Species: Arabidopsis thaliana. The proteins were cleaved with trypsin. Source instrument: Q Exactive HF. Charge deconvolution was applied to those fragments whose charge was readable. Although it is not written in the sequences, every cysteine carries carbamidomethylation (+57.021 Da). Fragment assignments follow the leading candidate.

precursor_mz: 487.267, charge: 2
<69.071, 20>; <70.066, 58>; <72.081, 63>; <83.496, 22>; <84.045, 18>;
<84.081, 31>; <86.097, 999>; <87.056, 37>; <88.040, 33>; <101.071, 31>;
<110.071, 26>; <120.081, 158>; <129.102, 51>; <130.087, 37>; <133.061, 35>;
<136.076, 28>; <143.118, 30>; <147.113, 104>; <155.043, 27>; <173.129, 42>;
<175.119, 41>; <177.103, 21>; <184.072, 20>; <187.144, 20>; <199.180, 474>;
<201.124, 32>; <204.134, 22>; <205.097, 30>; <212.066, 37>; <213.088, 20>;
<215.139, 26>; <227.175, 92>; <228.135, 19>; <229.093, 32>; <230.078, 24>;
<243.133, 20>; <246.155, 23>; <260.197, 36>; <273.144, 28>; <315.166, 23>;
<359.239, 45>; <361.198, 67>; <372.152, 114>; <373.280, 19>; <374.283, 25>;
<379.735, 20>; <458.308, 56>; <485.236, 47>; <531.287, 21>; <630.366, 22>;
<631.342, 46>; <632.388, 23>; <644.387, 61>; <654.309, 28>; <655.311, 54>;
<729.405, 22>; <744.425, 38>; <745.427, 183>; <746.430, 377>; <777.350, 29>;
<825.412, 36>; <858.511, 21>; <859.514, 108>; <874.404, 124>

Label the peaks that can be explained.
y_1: 175.119
y_2: 246.155
y_3: 359.239
y_4: 458.308
y_5: 644.387
y_6: 745.427
b_2: 229.093
b_2-NH3: 212.066
a_1: 87.056
immonium V: 72.081
immonium L/I: 86.097

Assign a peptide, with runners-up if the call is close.
NNTWVIAR
ID confidence: almost certain, 99%

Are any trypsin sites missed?
None.